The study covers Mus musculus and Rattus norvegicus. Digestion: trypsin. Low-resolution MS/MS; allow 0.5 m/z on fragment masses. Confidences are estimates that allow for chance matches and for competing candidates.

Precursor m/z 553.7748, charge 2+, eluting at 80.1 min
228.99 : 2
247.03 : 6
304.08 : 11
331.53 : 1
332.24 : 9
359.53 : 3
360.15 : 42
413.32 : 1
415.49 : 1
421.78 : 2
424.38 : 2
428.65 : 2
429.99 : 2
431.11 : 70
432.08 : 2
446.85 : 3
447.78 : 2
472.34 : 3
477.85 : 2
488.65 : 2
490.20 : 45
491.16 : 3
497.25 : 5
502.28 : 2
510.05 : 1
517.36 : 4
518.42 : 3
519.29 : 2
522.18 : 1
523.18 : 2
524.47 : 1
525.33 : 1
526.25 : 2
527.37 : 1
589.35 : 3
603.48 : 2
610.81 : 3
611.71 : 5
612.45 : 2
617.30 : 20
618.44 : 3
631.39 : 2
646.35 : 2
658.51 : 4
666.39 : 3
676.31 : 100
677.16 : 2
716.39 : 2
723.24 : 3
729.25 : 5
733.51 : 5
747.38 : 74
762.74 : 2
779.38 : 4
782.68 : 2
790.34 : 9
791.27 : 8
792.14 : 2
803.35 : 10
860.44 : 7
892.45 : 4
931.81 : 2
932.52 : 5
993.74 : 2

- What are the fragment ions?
  304.08 = y2; 490.20 = y3; 676.31 = y4; 747.38 = y5; 860.44 = y6; 247.03 = b2; 360.15 = b3; 431.11 = b4; 617.30 = b5; 803.35 = b6; 932.52 = b7; 729.25 = y5-H2O; 332.24 = a3; 589.35 = a5; 432.08 = b4 M+1; 491.16 = y3 M+1; 618.44 = b5 M+1; 677.16 = y4 M+1

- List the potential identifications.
  * (+27.99)-FALAWWER (very likely)

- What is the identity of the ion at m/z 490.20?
  The annotation at m/z 490.20 is y3, which stands for the last 3 residues (WER), charge 1+.

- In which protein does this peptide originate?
  SRC kinase signaling inhibitor 1 (Srcin1, Q9QWI6, Mus musculus), residues 10 to 17; the same sequence is also encoded elsewhere (other genes: 2).

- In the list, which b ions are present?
  b2, b3, b4, b5, b6 and b7.